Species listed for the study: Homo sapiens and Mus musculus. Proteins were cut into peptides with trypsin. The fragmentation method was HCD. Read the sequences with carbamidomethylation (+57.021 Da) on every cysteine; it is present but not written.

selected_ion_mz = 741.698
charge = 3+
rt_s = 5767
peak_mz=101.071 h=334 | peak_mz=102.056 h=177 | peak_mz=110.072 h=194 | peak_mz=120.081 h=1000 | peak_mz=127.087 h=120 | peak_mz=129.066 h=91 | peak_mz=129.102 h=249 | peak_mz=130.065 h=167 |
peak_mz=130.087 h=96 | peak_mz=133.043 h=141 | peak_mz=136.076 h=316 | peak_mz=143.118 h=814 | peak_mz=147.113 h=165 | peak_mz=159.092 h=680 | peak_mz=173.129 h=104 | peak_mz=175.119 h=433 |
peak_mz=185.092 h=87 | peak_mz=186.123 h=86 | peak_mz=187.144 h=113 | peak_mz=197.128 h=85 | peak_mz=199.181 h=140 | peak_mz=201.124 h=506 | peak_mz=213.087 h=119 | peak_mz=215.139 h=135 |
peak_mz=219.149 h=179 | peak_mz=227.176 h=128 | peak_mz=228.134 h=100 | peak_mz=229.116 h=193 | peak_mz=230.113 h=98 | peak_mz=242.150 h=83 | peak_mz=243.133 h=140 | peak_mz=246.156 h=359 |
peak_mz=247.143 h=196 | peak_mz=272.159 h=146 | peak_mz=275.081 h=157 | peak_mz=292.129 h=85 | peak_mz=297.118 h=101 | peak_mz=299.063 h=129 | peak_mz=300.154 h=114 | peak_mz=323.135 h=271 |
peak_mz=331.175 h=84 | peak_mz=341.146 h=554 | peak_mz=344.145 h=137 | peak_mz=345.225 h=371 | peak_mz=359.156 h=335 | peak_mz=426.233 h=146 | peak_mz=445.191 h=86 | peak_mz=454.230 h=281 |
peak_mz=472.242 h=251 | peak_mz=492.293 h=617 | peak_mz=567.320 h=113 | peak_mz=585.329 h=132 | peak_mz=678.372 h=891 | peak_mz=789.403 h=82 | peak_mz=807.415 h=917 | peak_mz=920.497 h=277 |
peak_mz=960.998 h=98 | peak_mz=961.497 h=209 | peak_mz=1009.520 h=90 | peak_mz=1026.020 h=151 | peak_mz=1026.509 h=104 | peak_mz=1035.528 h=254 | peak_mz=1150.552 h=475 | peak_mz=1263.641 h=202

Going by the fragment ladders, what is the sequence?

Converting the precursor at m/z 741.698 (3+) to neutral mass gives 2222.072 Da.

y series, reading in from the C-terminus, initial value water plus a proton (19.018):
y1 175.119: +156.101 = R
y2 246.156: +71.037 = A
y3 345.225: +99.069 = V
y4 492.293: +147.068 = F
y5 678.372: +186.079 = W
y6 807.415: +129.043 = E
y7 920.497: +113.082 = L/I
y8 1035.528: +115.031 = D
y9 1150.552: +115.024 = D
y10 1263.641: +113.089 = L/I
Going from the last y ion to the whole peptide (MH+): 959.44 = a gap of unknown composition

b series | from N-terminus | start H+ (1.007):
b? 359.156: +358.149 = a gap of unknown composition
b? 472.242: +113.086 = L/I
b? 585.329: +113.087 = L/I

Across the two ladders, b 585.329 to the complement of y 1263.641: 375.12 = a gap of unknown composition

Sequence with mass gaps: <gap 358.149>LL<gap 375.12>LDDLEWFVAR. L is written for L/I.

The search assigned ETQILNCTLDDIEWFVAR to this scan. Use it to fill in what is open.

- ETQ: calculated 358.149, observed 358.149
- NC(cam)T: calculated 375.121, observed 375.12
Calculated mass 2222.068 Da; observed 2222.072 Da.

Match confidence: 0.99
Ions assigned: imm(Q) at 101.071 | a1+ at 102.056 | imm(F) at 120.081 | imm(C(cam)) at 133.043 | imm(W) at 159.092 | y1+ at 175.119 | int TL-CO at 187.144 | int TL-H2O at 197.128 | int IL-CO at 199.181 | int LD-CO at 201.124 | b2-H2O+ at 213.087 | int TL at 215.139 | int FV-CO at 219.149 | int IL at 227.176 | int LN at 228.134 | int LD at 229.116 | int TQ at 230.113 | int QI at 242.150 | int IE at 243.133 | y2+ at 246.156 | int FV at 247.143 | int NC at 275.081 | y5-NH3++ at 331.175 | b3-H2O+ at 341.146 | int LDD at 344.145 | y3+ at 345.225 | b3+ at 359.156 | int TLDD at 445.191 | b4-H2O+ at 454.230 | b4+ at 472.242 | y4+ at 492.293 | b5+ at 585.329 | y5+ at 678.372 | y6-H2O+ at 789.403 | y6+ at 807.415 | y7+ at 920.497 | y8+ at 1035.528 | y9+ at 1150.552 | y10+ at 1263.641